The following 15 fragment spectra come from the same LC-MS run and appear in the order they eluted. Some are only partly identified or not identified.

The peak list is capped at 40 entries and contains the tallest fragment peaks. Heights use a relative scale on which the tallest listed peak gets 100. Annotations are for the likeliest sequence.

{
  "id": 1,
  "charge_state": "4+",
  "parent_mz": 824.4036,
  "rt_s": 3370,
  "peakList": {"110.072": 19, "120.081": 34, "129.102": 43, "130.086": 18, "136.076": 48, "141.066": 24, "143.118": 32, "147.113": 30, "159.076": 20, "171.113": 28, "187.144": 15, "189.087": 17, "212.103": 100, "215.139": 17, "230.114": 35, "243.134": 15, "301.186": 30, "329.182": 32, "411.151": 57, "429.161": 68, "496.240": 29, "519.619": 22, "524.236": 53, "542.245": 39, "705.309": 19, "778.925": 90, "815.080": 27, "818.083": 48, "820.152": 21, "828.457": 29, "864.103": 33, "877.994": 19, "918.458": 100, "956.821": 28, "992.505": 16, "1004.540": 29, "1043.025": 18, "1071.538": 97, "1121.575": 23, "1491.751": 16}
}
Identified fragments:
* 110.072 = imm. H
* 120.081 = imm. F
* 129.102 = y1-H2O
* 130.086 = y1-NH3
* 136.076 = imm. Y
* 147.113 = y1
* 187.144 = int TI-CO
* 189.087 = int TS
* 215.139 = int TI
* 411.151 = b4-H2O
* 429.161 = b4
* 519.619 = y15+++
* 524.236 = b5-H2O
* 542.245 = b5
* 705.309 = b6
* 778.925 = y15++
* 815.080 = y23+++
* 820.152 = precursor-NH3++++
* 828.457 = y16++
* 864.103 = y24+++
* 877.994 = y17++
* 918.458 = y25+++
* 1004.540 = y9
Possible sequences:
- [Gln->pyro-Glu]-QTDTIYFTSHM[Oxidation]DTVVPGNGVKPVVENGYVK - 0.90
Monoisotopic mass: 3293.5914 Da
Error: -1.9 ppm
Bond coverage: 9 of 29
From protein: Uncharacterized protein YqjE (yqjE, P54542)
Precursor neutral mass: 3293.585 Da

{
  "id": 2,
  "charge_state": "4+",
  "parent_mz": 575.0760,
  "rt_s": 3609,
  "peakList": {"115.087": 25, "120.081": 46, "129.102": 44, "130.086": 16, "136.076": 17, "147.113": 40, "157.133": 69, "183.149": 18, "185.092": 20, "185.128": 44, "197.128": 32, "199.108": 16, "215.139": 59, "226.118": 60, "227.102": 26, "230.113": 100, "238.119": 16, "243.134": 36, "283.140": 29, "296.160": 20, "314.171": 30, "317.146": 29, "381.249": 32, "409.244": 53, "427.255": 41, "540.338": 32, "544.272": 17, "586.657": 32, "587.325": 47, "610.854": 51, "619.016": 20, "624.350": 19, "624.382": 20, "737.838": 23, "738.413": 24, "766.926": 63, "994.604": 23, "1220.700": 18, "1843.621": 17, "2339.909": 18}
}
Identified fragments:
* 129.102 = y1-H2O
* 130.086 = y1-NH3
* 147.113 = y1
* 157.133 = int LA-CO
* 185.092 = int PS
* 185.128 = int LA
* 199.108 = int PE-CO
* 215.139 = a2
* 226.118 = int PQ
* 227.102 = int PE
* 243.134 = b2
* 283.140 = int PQG
* 296.160 = b3-H2O
* 314.171 = b3
* 409.244 = b4-H2O
* 427.255 = b4
* 540.338 = b5
* 586.657 = y17+++
* 610.854 = y11++
* 624.350 = y18+++
* 624.382 = y5
* 738.413 = y14++
* 766.926 = y15++
* 994.604 = y9
* 1220.700 = y11
Possible sequences:
- ELAILPQGPSAPEGLTVHQLVK - 0.90
Monoisotopic mass: 2296.2791 Da
Error: -1.8 ppm
Bond coverage: 10 of 21
From protein: Probable siderophore transport system ATP-binding protein YusV (yusV, O32188)
Precursor neutral mass: 2296.275 Da

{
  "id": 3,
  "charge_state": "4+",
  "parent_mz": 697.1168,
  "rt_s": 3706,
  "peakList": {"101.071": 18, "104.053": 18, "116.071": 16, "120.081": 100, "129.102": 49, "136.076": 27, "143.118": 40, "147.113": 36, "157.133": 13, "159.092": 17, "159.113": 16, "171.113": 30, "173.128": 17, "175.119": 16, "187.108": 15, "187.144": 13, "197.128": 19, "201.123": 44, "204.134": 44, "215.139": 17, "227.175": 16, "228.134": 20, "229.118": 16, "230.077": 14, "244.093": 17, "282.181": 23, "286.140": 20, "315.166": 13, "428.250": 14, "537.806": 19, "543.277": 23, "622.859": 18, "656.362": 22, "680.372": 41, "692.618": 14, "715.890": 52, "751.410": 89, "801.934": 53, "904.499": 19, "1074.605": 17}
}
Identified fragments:
* 101.071 = imm. Q
* 120.081 = imm. F
* 129.102 = y1-H2O
* 143.118 = int IG-CO
* 147.113 = y1
* 171.113 = int IG
* 173.128 = a2
* 187.108 = y2-NH3
* 201.123 = b2
* 204.134 = y2
* 228.134 = int VQ
* 229.118 = int DI
* 230.077 = int DN
* 244.093 = int QD
* 282.181 = b3-H2O
* 286.140 = int DIG
* 315.166 = int SVQ
* 428.250 = b4
* 537.806 = y11++
* 543.277 = b5
* 622.859 = y13++
* 656.362 = b6
* 680.372 = y14++
* 692.618 = precursor-H2O++++
* 715.890 = y15++
* 751.410 = y16++
* 801.934 = y17++
* 904.499 = y9
* 1074.605 = y11
Possible sequences:
- ISVQDIGLDNQTAADGLAVGRPSGFVGK - 0.90
Monoisotopic mass: 2784.4406 Da
Error: -0.9 ppm
Bond coverage: 13 of 27
From protein: Probable D-serine dehydratase (dsdA, P54555)
Precursor neutral mass: 2784.438 Da

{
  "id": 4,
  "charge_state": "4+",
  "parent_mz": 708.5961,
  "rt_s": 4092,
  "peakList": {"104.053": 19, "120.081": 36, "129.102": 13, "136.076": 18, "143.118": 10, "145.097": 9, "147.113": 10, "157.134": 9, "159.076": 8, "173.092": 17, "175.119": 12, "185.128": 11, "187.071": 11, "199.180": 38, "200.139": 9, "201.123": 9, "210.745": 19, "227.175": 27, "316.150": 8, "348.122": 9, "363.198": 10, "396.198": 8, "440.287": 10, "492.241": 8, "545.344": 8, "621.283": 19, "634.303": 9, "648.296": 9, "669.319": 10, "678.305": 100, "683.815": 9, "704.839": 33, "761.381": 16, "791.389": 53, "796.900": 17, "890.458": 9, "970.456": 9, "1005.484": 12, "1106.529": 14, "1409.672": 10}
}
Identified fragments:
* 104.053 = imm. M
* 175.119 = y1
* 199.180 = a2
* 227.175 = b2
* 316.150 = int LSD
* 363.198 = y3
* 492.241 = y4
* 669.319 = b13++
* 704.839 = b14++
* 761.381 = b15++
* 796.900 = b16++
Possible sequences:
- ILSDVGHVSNEDAALAM[Oxidation]TDVIGDETSR - 0.90
Monoisotopic mass: 2830.3291 Da
Error: +9.2 ppm
Bond coverage: 8 of 26
From protein: Exodeoxyribonuclease YycJ (yycJ, C0SP91)
Precursor neutral mass: 2830.355 Da

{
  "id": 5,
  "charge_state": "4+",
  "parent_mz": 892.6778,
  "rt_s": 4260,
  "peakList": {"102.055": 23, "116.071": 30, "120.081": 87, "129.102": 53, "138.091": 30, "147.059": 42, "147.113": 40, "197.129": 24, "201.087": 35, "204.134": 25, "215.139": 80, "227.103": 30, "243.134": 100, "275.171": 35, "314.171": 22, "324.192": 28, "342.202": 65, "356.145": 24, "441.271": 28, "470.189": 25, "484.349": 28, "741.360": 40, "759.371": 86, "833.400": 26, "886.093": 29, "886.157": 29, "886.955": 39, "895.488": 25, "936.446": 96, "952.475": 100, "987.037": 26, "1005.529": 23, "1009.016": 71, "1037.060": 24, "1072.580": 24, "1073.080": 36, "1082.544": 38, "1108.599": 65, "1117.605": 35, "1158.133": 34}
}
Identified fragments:
* 102.055 = imm. E
* 120.081 = imm. F
* 129.102 = y1-H2O
* 138.091 = y3++
* 147.113 = y1
* 204.134 = y2
* 275.171 = y3
* 324.192 = int EVL-H2O
* 342.202 = int EVL
* 833.400 = y9
* 886.955 = y18++
* 952.475 = y19++
* 1009.016 = y20++
* 1082.544 = y21++
Possible sequences:
- LATDC[+71.0371]GIP[+15.9949]EENC[+71.0371]FIMDNGEVLALKGDEASVAGK - 0.60
- LATDC[+71.0371]GIPEENC[+71.0371]FIM[+15.9949]DNGEVLALKGDEASVAGK - 0.30
The peaks do not settle the modification site.
From protein: Ribonuclease J1 (rnjA, Q45493)
Precursor neutral mass: 3566.682 Da

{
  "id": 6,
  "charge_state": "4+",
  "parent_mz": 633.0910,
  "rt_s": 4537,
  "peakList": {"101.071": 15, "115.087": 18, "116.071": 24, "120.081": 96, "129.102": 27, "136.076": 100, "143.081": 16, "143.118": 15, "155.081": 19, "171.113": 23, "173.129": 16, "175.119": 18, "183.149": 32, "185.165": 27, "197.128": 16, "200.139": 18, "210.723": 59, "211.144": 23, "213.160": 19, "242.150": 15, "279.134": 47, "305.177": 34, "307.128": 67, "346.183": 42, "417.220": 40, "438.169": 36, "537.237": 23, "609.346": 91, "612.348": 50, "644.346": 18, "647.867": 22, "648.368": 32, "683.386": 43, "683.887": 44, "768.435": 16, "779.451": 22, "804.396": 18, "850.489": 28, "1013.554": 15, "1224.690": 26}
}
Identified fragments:
* 136.076 = imm. Y
* 175.119 = y1
* 242.150 = int GIA
* 305.177 = y5++
* 609.346 = y5
* 612.348 = y11++
* 647.867 = y12++
* 648.368 = y12++ M+1
* 683.386 = y13++
* 683.887 = y13++ M+1
* 768.435 = y15++
* 779.451 = y7
* 850.489 = y8
* 1013.554 = y9
Possible sequences:
- YEM[Oxidation]VPGITSGIAAPLYAGIPVTHR - 0.90
Monoisotopic mass: 2528.3097 Da
Error: +9.9 ppm
Bond coverage: 9 of 23
From protein: Uroporphyrinogen-III C-methyltransferase (nasF, P42437)
Precursor neutral mass: 2528.335 Da

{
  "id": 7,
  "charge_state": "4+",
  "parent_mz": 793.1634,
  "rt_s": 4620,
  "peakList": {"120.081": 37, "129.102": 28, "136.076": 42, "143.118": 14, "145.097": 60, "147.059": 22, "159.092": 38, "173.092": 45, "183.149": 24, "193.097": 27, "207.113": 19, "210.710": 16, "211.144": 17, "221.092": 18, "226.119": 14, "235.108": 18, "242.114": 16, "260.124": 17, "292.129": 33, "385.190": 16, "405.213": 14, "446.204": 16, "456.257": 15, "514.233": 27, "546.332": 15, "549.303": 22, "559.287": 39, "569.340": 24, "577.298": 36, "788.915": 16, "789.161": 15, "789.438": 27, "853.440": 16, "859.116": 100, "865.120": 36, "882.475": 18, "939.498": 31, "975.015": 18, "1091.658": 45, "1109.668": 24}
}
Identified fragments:
* 120.081 = imm. F
* 145.097 = a2
* 159.092 = imm. W
* 173.092 = b2
* 183.149 = int IP-CO
* 207.113 = int SF-CO
* 211.144 = int IP
* 226.119 = int PQ
* 235.108 = int SF
* 242.114 = b3-H2O
* 260.124 = b3
* 292.129 = int SFG
* 385.190 = int PLC[+71.0371]
* 405.213 = int SFGI
* 446.204 = b5-H2O
* 456.257 = y4-H2O
* 514.233 = int PLC[+71.0371]E
* 546.332 = y10-H2O++
* 549.303 = a6
* 559.287 = b6-H2O
* 569.340 = y5-H2O
* 577.298 = b6
* 788.915 = precursor-NH3++++
* 789.161 = precursor-NH3++++ M+1
* 789.438 = y14-H2O++
* 865.120 = y22+++
* 882.475 = y15-H2O++
* 939.498 = y16-H2O++
* 975.015 = y17-H2O++
* 1091.658 = y10-H2O
* 1109.668 = y10
Possible sequences:
- TASFGIPLC[+71.0371]ELANWDENKPQALILTPTR - 0.60
- something unlisted - 0.40
Precursor neutral mass: 3168.624 Da

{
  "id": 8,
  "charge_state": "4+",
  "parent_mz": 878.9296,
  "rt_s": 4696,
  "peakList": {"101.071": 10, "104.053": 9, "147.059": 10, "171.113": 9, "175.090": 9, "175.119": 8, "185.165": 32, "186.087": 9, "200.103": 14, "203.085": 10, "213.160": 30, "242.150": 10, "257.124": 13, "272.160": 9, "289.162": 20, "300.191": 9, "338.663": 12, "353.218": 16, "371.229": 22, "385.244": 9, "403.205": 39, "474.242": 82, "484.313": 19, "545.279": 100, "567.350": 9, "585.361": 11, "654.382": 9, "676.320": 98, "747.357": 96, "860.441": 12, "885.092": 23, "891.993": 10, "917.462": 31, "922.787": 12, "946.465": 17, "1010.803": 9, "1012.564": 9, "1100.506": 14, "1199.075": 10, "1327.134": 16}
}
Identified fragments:
* 101.071 = imm. Q
* 104.053 = imm. M
* 171.113 = int GL
* 175.090 = int AM-CO
* 175.119 = y1
* 185.165 = a2
* 186.087 = int QG
* 200.103 = int AQ
* 203.085 = int AM
* 213.160 = b2
* 242.150 = int GLA
* 257.124 = int AQG
* 272.160 = int SAL
* 289.162 = y3
* 300.191 = b3
* 338.663 = y7++
* 353.218 = b4-H2O
* 371.229 = b4
* 403.205 = y4
* 474.242 = y5
* 484.313 = b5
* 545.279 = y6
* 567.350 = b6-H2O
* 585.361 = b6
* 654.382 = b7-H2O
* 676.320 = y7
* 747.357 = y8
* 860.441 = y9
* 917.462 = y10
* 1100.506 = y22++
* 1199.075 = b24++
* 1327.134 = b27++
Possible sequences:
- IVSALTSGEGADLVC[+71.0371]EMSGHPSAIAQGLAMAANGGR - 0.90
From protein: L-threonine 3-dehydrogenase (tdh, O31776)
Precursor neutral mass: 3511.689 Da

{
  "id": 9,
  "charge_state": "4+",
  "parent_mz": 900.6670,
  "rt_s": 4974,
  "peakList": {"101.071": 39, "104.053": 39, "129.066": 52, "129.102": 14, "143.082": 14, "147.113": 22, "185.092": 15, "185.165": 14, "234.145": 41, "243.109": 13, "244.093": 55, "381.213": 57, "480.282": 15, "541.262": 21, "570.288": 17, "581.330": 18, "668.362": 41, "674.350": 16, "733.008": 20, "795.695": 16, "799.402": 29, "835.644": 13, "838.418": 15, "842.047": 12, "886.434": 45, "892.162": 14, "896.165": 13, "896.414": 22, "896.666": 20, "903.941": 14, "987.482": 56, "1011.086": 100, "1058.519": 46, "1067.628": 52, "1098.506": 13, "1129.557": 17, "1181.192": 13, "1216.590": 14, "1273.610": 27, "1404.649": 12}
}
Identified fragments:
* 101.071 = a2
* 104.053 = imm. M
* 129.066 = b2
* 129.102 = y1-H2O
* 143.082 = int AA
* 147.113 = y1
* 185.092 = int PS
* 234.145 = y2
* 243.109 = int NQ
* 244.093 = b3
* 381.213 = y3
* 480.282 = y4
* 541.262 = b6
* 581.330 = y5
* 668.362 = y6
* 674.350 = b14++
* 799.402 = y7
* 838.418 = b17++
* 886.434 = y8
* 896.165 = precursor-H2O++++
* 896.414 = precursor-NH3++++
* 896.666 = precursor-NH3++++ M+1
* 903.941 = b18++
* 987.482 = y9
* 1058.519 = y10
* 1098.506 = b21++
* 1129.557 = y11
* 1216.590 = y12
* 1273.610 = y13
* 1404.649 = y14
Possible sequences:
- GADPSLGEIHLSAVQEAMNQM[Oxidation]MGSAATSMSTVFSK - 0.80
- GADPSLGEIHLSAVQEAM[Oxidation]NQMMGSAATSMSTVFSK - 0.15
The peaks do not settle the modification site.
From protein: Flagellar motor switch phosphatase FliY (fliY, P24073)
Precursor neutral mass: 3598.639 Da

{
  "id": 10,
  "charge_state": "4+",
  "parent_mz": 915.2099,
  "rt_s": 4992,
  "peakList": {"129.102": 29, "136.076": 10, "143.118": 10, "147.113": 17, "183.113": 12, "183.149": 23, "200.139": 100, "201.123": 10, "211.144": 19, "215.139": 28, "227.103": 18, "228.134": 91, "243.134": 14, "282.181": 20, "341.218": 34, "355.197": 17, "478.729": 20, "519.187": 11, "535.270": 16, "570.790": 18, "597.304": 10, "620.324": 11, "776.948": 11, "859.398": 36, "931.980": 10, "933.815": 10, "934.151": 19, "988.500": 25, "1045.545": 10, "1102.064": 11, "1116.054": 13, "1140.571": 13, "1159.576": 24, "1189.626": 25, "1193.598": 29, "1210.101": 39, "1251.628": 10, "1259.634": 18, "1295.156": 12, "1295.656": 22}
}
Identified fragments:
* 129.102 = y1-H2O
* 147.113 = y1
* 183.113 = int VT-H2O
* 183.149 = int PL-CO
* 200.139 = a2
* 201.123 = int VT
* 211.144 = int PL
* 215.139 = int EI-CO
* 227.103 = int EP
* 228.134 = b2
* 243.134 = int EI
* 282.181 = int PLA
* 341.218 = b3
* 355.197 = int PEK
* 859.398 = b8
* 933.815 = y24+++
* 934.151 = y24+++ M+1
* 988.500 = y16++
* 1102.064 = y18++
* 1140.571 = b11
* 1159.576 = y19++
* 1189.626 = y9
* 1210.101 = y20++
* 1259.634 = y21++
* 1295.156 = y22++
* 1295.656 = y22++ M+1
Possible sequences:
- NIIC[+71.0371]SGAEPLAVTDNLNFGNPEKPEIFWQIEK - 0.90
From protein: Phosphoribosylformylglycinamidine synthase subunit PurL (purL, P12042)
Precursor neutral mass: 3656.810 Da

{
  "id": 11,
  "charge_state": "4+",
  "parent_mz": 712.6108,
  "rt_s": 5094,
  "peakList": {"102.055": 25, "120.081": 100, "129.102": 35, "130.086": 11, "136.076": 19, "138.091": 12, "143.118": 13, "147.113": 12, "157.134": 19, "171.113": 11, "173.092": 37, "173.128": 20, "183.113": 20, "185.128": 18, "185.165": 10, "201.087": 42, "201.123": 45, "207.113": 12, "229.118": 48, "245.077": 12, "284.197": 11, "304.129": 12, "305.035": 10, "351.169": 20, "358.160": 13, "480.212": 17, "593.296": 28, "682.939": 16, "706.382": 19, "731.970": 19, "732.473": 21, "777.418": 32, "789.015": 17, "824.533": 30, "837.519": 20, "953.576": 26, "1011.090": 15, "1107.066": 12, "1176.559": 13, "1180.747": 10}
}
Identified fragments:
* 102.055 = imm. E
* 120.081 = imm. F
* 129.102 = y1-H2O
* 130.086 = y1-NH3
* 147.113 = y1
* 173.092 = a2
* 201.087 = b2
* 351.169 = y3
* 480.212 = y4
* 593.296 = y5
* 706.382 = y6
* 777.418 = y7
* 1107.066 = y20++
Possible sequences:
- AESFSIPIGVHTNQEAEFLALIEGM[Oxidation]K - 0.90
Monoisotopic mass: 2846.4160 Da
Error: -0.7 ppm
Bond coverage: 8 of 25
From protein: 14.7 kDa ribonuclease H-like protein (rnhA, P54162)
Precursor neutral mass: 2846.414 Da

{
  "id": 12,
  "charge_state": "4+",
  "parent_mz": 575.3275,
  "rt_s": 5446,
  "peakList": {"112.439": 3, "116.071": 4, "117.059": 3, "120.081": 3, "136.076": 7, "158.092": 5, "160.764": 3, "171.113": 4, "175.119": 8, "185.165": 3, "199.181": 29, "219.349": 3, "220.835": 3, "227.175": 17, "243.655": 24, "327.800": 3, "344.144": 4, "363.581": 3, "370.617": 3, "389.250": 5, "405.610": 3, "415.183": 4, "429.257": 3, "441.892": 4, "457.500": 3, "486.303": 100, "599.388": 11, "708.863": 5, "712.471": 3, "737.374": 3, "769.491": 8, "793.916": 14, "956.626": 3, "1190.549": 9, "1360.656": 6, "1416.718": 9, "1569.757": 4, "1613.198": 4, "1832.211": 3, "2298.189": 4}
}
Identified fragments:
* 136.076 = imm. Y
* 158.092 = y1-NH3
* 171.113 = int LG
* 175.119 = y1
* 199.181 = a2
* 227.175 = b2
* 243.655 = y4++
* 344.144 = int LDD
* 389.250 = y3
* 415.183 = int ALDD
* 486.303 = y4
* 599.388 = y5
* 708.863 = b12++
* 712.471 = y6
* 769.491 = y7
* 793.916 = b14++
* 1416.718 = b12
Possible sequences:
- IIYDLRPMALDDLGLIPTLR - 0.90
Monoisotopic mass: 2297.2817 Da
Error: -0.4 ppm
Bond coverage: 8 of 19
From protein: Signal transduction histidine-protein kinase/phosphatase DegS (degS, P13799)
Precursor neutral mass: 2297.281 Da

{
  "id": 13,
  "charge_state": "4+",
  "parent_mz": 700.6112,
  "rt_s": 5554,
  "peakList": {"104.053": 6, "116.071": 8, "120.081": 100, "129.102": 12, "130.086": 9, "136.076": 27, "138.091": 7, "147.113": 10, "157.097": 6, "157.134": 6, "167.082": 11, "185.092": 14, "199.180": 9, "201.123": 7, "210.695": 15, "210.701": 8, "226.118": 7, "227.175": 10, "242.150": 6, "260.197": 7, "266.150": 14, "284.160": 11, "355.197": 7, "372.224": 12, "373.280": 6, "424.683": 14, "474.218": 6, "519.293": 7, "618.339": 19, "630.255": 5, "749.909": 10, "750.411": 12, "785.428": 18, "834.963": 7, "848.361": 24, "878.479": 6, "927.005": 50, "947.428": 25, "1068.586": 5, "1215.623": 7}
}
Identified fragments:
* 104.053 = imm. M
* 120.081 = imm. F
* 129.102 = y1-H2O
* 130.086 = y1-NH3
* 147.113 = y1
* 157.097 = int PS-CO
* 167.082 = int PS-H2O
* 185.092 = int PS
* 199.180 = int LI-CO
* 227.175 = int LI
* 242.150 = int AGL
* 260.197 = y2
* 266.150 = int VPS-H2O
* 284.160 = int VPS
* 355.197 = int PSVA
* 373.280 = y3
* 618.339 = y18+++
* 630.255 = b6
* 749.909 = y14++
* 750.411 = y14++ M+1
* 785.428 = y15++
* 834.963 = y16++
* 848.361 = b8
* 878.479 = y17++
* 927.005 = y18++
* 947.428 = b9
* 1068.586 = y10
* 1215.623 = y11
Possible sequences:
- M[Oxidation]PPSSNAFVPSVAGLIM[Oxidation]GGHVVMDLLK - 0.85
- something unlisted - 0.15
Monoisotopic mass: 2798.4169 Da
Error: -0.4 ppm
Bond coverage: 12 of 26
From protein: tRNA threonylcarbamoyladenosine dehydratase (tcdA, O32037)
Precursor neutral mass: 2798.416 Da

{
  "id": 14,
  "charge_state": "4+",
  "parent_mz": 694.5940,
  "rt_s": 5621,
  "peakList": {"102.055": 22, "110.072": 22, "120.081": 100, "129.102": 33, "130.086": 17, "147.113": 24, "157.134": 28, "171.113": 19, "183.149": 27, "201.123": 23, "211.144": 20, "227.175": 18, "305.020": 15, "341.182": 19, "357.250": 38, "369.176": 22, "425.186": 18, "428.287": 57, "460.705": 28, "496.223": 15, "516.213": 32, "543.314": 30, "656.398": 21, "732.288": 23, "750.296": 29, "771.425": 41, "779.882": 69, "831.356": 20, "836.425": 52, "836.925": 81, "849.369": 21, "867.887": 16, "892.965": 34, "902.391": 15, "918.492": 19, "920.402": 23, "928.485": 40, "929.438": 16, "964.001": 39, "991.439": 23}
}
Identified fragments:
* 102.055 = a1
* 110.072 = imm. H
* 120.081 = imm. F
* 129.102 = y1-H2O
* 130.086 = y1-NH3
* 147.113 = y1
* 171.113 = int VA
* 183.149 = int PI-CO
* 201.123 = int SI
* 211.144 = int PI
* 227.175 = int II
* 357.250 = y3
* 369.176 = b4-H2O
* 428.287 = y4
* 516.213 = b5-H2O
* 543.314 = y5
* 656.398 = y6
* 732.288 = b7-H2O
* 750.296 = b7
* 771.425 = y7
* 779.882 = y13++
* 831.356 = b8-H2O
* 836.425 = y14++
* 836.925 = y14++ M+1
* 849.369 = b8
* 892.965 = y15++
* 902.391 = b9-H2O
* 918.492 = y8
* 920.402 = b9
* 928.485 = y16++
* 929.438 = b17++
* 964.001 = y17++
* 991.439 = b10
Possible sequences:
- EGSIM[+15.9949]SEVAAIISEHC[+71.0371]LFDLDAPIK - 0.90
From protein: 2-oxoisovalerate dehydrogenase subunit beta (bfmBAB, P37941)
Precursor neutral mass: 2774.347 Da

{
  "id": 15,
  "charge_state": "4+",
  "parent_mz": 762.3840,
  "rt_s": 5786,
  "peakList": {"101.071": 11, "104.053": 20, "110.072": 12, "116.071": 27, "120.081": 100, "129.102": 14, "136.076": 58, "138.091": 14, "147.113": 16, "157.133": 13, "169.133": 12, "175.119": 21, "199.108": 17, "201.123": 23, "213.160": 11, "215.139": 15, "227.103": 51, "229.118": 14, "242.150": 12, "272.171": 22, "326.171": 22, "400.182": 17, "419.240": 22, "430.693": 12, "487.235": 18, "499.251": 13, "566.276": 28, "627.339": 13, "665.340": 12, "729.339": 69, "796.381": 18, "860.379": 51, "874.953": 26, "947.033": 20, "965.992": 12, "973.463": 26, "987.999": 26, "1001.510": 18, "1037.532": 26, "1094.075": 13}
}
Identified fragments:
* 101.071 = imm. Q
* 104.053 = imm. M
* 110.072 = imm. H
* 120.081 = imm. F
* 129.102 = a2
* 136.076 = imm. Y
* 175.119 = y1
* 199.108 = int PE-CO
* 201.123 = int SI
* 213.160 = int VL
* 227.103 = int PE
* 229.118 = int EV
* 272.171 = y2
* 326.171 = int PEV
* 400.182 = b4
* 419.240 = y3
* 430.693 = y6++
* 487.235 = y7++
* 499.251 = b5
* 566.276 = y4
* 665.340 = y5-CH4SO
* 729.339 = y5
* 796.381 = y6-CH4SO
* 860.379 = y6
* 874.953 = b16++
* 973.463 = y7
* 987.999 = b18++
* 1037.532 = b19++
* 1094.075 = b20++
Possible sequences:
- VGQDVSEIWNIHGSILPEVLMYM[Oxidation]FPR - 0.90
Monoisotopic mass: 3045.5092 Da
Error: -0.8 ppm
Bond coverage: 11 of 25
From protein: SPbeta prophage-derived stress response protein SCP1 (yorD, P68575)
Precursor neutral mass: 3045.507 Da

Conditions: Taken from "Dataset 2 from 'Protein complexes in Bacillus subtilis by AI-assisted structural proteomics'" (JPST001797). The biological source of the sample is Bacillus subtilis subsp. subtilis str. 168. Proteins were proteolysed with trypsin. Data acquired on Q Exactive HF.